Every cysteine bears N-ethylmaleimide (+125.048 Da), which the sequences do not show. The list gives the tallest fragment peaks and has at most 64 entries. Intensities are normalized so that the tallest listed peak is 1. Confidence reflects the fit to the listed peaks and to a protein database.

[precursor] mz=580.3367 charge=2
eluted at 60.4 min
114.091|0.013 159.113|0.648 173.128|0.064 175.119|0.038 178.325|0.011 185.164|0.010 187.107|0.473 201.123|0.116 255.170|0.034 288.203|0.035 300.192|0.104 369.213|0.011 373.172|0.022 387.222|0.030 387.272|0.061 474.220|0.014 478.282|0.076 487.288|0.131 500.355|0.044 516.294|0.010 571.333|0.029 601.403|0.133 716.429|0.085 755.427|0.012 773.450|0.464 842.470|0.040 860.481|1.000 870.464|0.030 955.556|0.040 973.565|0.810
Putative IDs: {"SVLSGDTIVLR": "very strong"}
Modified residues: none
Elemental formula: C50H90N14O17
Intensity explained: 97%
Cleavages seen: 9 of 10
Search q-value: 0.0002
Neutral mass: 1158.659 Da
Fragment matches:
a2 159.113
int(LS-CO) 173.128
y1 175.119
b2 187.107
int(LS) 201.123
y2 288.203
b3 300.192
b4-H2O 369.213
int(LSGD) 373.172
b4 387.222
y3 387.272
y9-H2O^2 478.282
y9^2 487.288
y4 500.355
precursor-H2O^2 571.333
y5 601.403
y6 716.429
y7 773.450
y8-H2O 842.470
y8 860.481
y9-H2O 955.556
y9 973.565

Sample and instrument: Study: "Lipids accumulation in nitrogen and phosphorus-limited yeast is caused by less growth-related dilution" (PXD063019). The study's record names Yarrowia lipolytica and Rhodotorula toruloides. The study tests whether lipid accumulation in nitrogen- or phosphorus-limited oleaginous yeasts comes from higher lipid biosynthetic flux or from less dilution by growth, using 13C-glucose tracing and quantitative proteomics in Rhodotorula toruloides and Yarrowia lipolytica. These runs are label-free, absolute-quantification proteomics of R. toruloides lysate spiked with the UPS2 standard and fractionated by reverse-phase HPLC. Protease: trypsin. Fragmentation type: HCD.